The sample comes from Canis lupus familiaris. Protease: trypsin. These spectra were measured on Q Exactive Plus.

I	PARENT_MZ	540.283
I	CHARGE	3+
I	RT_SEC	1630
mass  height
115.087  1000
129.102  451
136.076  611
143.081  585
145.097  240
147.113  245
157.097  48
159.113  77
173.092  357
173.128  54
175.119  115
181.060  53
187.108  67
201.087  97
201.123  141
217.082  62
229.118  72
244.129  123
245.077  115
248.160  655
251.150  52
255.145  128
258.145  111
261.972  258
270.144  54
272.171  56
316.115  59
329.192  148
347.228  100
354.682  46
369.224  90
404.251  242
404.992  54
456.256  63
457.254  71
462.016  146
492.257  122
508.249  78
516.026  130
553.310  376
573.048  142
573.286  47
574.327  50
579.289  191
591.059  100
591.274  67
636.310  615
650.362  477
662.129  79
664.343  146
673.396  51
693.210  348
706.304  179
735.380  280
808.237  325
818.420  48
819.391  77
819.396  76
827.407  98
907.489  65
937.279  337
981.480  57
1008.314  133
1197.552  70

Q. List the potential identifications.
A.
  HIQEVGYAAPPSPPR, 0.99

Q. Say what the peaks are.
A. Imm-Y at 136.076 | y1 at 175.119 | b2 at 251.150 | y2-NH3 at 255.145 | y2 at 272.171 | y3 at 369.224 | y4 at 456.256 | b4 at 508.249 | y5 at 553.310 | b11-H2O++ at 573.286 | y6 at 650.362 | b6 at 664.343 | b7 at 827.407